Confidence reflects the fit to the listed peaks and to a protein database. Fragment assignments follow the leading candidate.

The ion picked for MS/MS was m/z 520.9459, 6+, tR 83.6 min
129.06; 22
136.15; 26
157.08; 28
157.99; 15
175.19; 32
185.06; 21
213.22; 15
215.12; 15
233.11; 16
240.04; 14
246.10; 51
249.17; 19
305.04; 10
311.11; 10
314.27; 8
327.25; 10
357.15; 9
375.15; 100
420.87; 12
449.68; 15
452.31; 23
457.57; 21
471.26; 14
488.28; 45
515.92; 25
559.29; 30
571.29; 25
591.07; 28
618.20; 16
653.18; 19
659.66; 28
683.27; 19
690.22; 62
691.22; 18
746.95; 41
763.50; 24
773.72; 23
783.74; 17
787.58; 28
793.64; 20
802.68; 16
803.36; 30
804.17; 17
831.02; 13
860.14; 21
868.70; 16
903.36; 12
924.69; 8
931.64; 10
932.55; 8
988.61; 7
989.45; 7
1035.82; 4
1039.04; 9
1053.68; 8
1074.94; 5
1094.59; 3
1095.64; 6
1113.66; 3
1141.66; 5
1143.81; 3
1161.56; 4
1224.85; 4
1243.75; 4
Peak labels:
175.19: y1
246.10: y2
375.15: y3
488.28: y4
559.29: y5
215.12: b4^2
449.68: b8^2
1141.66: b10
571.29: b10^2
746.95: b13^2
803.36: b14^2
988.61: b17^2
659.66: b17^3
793.64: b21^3
157.08: y1-H2O
357.15: y3-H2O
471.26: y4-NH3
1094.59: b19-H2O^2
690.22: b12^2 or b6
860.14: b15^2 or y23^3
1039.04: b18^2 or y19-H2O^2
Peptide: ASRLDFHAQDTHLILKETETALAALEAR
ID confidence: confident
Mods: none
Theoretical neutral mass: 3119.6364 Da
Precursor mass error: -1.5 ppm
Bond coverage: 12 of 27
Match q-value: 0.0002
Protein match: Centrosomal protein of 170 kDa protein B (Cep170b, Q80U49)
Position in protein: 894-921
Species: Mus musculus

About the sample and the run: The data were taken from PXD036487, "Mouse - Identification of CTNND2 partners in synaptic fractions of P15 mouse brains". The origin of the sample is Mus musculus. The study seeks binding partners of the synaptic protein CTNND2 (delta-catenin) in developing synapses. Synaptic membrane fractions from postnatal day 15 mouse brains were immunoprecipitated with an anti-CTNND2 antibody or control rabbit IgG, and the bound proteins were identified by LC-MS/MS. Sample conditions: strain: Swiss; material: brain synaptic membrane fraction; time: postnatal day 15. The enzyme used for digestion was trypsin. Instrument: Orbitrap Fusion, HCD. Fragment tolerance: 0.5 m/z.